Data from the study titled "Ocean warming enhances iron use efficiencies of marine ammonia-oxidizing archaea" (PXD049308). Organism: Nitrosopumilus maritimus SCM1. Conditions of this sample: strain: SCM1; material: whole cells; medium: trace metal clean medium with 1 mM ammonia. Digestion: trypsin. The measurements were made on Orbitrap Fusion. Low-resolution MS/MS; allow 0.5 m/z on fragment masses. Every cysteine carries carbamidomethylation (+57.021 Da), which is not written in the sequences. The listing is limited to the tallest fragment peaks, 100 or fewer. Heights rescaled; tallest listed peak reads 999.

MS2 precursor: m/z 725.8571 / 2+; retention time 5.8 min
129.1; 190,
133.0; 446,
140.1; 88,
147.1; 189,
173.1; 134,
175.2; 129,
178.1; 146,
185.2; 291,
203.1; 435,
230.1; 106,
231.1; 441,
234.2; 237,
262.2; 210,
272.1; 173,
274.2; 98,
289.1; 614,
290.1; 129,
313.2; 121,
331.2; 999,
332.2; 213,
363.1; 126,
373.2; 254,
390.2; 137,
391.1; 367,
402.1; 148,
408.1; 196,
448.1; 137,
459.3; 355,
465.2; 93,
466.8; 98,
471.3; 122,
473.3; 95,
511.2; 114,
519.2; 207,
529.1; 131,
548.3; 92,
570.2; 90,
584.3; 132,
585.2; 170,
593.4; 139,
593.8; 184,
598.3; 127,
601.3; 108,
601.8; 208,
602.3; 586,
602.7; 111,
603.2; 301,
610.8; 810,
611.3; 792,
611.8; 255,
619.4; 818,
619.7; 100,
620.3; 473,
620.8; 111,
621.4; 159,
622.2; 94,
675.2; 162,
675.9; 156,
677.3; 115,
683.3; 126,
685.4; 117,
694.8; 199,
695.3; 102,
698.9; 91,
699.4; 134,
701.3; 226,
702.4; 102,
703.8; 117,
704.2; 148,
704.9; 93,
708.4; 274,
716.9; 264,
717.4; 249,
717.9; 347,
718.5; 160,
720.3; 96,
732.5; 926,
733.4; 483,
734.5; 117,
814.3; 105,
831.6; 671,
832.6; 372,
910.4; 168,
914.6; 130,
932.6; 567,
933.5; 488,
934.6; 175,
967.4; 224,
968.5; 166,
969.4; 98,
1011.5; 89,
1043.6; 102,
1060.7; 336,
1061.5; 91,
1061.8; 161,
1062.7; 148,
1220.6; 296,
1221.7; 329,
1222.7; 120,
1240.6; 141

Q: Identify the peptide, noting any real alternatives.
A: TECQTVICKPSK [very high]

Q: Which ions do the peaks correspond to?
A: 331.2 -> y3 | 732.5 -> y6 | 619.4 -> y5 | 610.8 -> y10^2 | 831.6 -> y7 | 602.3 -> b5-18 or y5-17 | 932.6 -> y8 | 733.4 -> y6 M+1 | 231.1 -> b2 | 203.1 -> a2 | 832.6 -> y7 M+1 | 391.1 -> b3 | 459.3 -> y4 | 1060.7 -> y9 | 1220.6 -> y10 | 716.9 -> precursor-18^2 | 373.2 -> b3-18 | 234.2 -> y2 | 701.3 -> b6-18 | 519.2 -> b4 | 147.1 -> y1 | 363.1 -> a3 | 313.2 -> y3-18 | 601.3 -> y5-18 | 1043.6 -> y9-17 | 466.8 -> y8^2

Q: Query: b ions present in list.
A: b2, b3 and b4.

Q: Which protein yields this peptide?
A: Homoserine kinase (thrB, A9A532), residues 289 to 300.